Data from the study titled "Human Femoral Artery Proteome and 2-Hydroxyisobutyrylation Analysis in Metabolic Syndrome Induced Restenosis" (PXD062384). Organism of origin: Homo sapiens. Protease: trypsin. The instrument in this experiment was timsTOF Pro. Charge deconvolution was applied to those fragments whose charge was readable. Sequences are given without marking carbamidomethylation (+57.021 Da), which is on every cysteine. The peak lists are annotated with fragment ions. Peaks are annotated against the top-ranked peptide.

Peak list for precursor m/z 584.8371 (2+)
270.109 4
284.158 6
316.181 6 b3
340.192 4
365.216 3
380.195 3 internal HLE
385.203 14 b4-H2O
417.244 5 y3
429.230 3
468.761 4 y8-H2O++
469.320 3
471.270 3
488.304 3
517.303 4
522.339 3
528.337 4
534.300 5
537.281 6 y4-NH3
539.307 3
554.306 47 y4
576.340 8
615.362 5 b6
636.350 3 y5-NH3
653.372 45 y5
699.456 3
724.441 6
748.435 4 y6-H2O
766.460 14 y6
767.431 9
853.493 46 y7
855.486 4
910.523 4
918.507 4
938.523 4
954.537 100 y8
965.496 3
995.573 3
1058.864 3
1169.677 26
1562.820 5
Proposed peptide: TLTSIVHLER, probability 0.99
Modifications: none
Chemical formula: C51H89N15O16
Calculated mass: 1167.6612 Da
Matched intensity: 70%
Cleavages seen: 6 of 9
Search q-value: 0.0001